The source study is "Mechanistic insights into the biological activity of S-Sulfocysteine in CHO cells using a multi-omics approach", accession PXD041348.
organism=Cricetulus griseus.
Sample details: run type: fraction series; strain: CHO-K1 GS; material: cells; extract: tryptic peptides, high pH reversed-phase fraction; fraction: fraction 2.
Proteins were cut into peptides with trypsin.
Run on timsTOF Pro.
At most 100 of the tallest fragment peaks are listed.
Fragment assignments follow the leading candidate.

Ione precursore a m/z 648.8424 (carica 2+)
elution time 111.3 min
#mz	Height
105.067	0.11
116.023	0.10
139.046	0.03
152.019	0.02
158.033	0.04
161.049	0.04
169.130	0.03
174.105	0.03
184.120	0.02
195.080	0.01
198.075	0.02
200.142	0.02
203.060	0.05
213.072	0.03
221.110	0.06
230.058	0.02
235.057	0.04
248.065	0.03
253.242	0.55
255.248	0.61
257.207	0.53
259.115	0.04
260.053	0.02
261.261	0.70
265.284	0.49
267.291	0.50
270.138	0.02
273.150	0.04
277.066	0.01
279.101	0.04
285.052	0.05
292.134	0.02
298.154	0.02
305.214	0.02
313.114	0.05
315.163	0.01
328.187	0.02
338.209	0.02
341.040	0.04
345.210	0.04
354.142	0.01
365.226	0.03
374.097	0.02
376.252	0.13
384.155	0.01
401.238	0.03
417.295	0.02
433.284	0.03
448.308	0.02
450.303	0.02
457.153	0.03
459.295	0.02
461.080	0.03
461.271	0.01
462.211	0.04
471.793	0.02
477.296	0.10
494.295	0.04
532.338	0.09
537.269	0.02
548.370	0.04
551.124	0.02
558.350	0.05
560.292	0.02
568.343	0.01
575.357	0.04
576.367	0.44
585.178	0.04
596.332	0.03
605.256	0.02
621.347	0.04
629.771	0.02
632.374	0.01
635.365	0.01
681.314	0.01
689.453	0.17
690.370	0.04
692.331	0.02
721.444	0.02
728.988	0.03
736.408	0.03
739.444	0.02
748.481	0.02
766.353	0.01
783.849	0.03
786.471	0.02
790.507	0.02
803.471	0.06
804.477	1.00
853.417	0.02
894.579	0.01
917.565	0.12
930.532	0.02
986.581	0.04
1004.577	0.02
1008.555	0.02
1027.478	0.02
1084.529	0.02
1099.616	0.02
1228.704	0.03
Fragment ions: b1 +[TMTpro]-A at 376.252, b2 +T at 477.296, b3 +V at 576.367, b4 +L at 689.453, b5 +D at 804.477, b6 +L at 917.565, b7 +S at 1004.577, b2-H2O at 459.295, b3-H2O at 558.350, b5-H2O at 786.471, b7-H2O at 986.581, a3 at 548.370, int VLD at 328.187, whole tag at 305.214
Candidate sequences: {"[TMTpro]-ATVLDLSC[Carbamidomethyl]N": 0.95}
Modified residues: a TMTpro tag on the N-terminus and carbamidomethylation on C8
Elemental formula: C48[13C]7H94N12[15N]2O19S
Error: -1.0 ppm
Bond coverage: 7 of 8
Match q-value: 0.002
Peptide ends: one end was not made by the enzyme
Residues whose order the peaks leave open: C8-N9